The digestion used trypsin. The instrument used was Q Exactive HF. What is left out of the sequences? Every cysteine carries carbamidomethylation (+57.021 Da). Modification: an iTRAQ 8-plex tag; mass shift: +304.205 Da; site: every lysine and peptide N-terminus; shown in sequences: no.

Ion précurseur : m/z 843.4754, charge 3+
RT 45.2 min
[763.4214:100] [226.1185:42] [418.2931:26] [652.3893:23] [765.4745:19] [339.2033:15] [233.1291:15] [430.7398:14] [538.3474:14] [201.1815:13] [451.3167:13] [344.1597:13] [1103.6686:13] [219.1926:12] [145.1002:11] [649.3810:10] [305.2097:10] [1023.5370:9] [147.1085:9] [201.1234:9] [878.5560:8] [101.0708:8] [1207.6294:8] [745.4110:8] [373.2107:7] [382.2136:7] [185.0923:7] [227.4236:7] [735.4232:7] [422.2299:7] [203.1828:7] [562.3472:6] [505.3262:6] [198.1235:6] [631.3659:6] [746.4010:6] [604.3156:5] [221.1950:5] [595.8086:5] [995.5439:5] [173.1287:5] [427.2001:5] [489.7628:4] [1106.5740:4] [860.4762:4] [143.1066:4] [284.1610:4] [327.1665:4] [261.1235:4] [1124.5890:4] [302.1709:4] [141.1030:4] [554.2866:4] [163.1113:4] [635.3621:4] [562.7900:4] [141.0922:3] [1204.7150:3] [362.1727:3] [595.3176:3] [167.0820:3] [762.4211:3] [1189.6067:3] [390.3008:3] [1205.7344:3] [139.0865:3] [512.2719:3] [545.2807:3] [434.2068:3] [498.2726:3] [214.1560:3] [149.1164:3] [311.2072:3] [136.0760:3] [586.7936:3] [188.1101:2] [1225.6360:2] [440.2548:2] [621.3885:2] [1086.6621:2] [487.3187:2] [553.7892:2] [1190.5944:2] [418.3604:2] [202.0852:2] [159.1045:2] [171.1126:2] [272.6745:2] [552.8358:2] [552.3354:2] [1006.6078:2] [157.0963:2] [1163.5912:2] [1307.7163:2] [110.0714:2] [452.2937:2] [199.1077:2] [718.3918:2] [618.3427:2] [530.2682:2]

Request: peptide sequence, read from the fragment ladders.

The 3+ precursor ion, m/z 843.4754, has neutral mass 2527.404 Da.

The y ions, taken from the C-terminus, build up from water plus a proton (19.018):
y1 451.3167: +432.2989 = K(+304.21)
y2 538.3474: +87.0307 = S
y3 652.3893: +114.0419 = N
y4 765.4745: +113.0852 = L/I
y5 878.5560: +113.0815 = L/I
y6 1006.6078: +128.0518 = Q
y7 1103.6686: +97.0608 = P
y8 1204.7150: +101.0464 = T
The gap from the last y ion to the whole peptide (MH+) is 1323.70, which corresponds to an unresolved gap

The b ladder begins at 1.007 (a proton) and is read from the N-terminus:
b1 418.2931: +417.2858 = L/I with the terminal +304.21
b2 505.3262: +87.0331 = S
b3 562.3472: +57.0210 = G
b4 649.3810: +87.0338 = S
b5 763.4214: +114.0404 = N
b6 860.4762: +97.0548 = P
b7 1023.5370: +163.0608 = Y
b8 1124.5890: +101.0520 = T
b9 1225.6360: +101.0470 = T

From b 1225.6360, y 1204.7150 and the neutral mass: 99.07 = V

For the matched peptide, LSGSNPYTTVTPQIINSK, the calculated mass is 2527.411 Da. Caveat: nothing in these steps tells L from I.

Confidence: secure
Fragment ions: 763.4214: b5, 226.1185: int. PQ, 418.2931: b1, 652.3893: y3, 765.4745: y4, 339.2033: int. PQI, 233.1291: int. PY-CO, 538.3474: y2, 451.3167: y1, 1103.6686: y7, 649.3810: b4, 305.2097: cleaved tag, 1023.5370: b7, 201.1234: int. TV, 878.5560: y5, 101.0708: imm(Q), 1207.6294: b9-H2O, 745.4110: b5-H2O, 735.4232: a5, 562.3472: b3, 505.3262: b2, 198.1235: int. PQ-CO, 631.3659: b4-H2O, 746.4010: b5-NH3, 995.5439: a7, 173.1287: int. TV-CO, 1106.5740: b8-H2O, 860.4762: b6, 284.1610: int. TTV-H2O, 327.1665: int. TPQ, 261.1235: int. PY, 1124.5890: b8, 302.1709: int. TTV, 635.3621: y3-NH3, 1204.7150: y8, 390.3008: a1, 136.0760: imm(Y), 1225.6360: b9, 621.3885: a4, 487.3187: b2-H2O, 171.1126: int. TP-CO, 552.8358: y7²⁺ M+1, 552.3354: y7²⁺, 1006.6078: y6, 199.1077: int. TP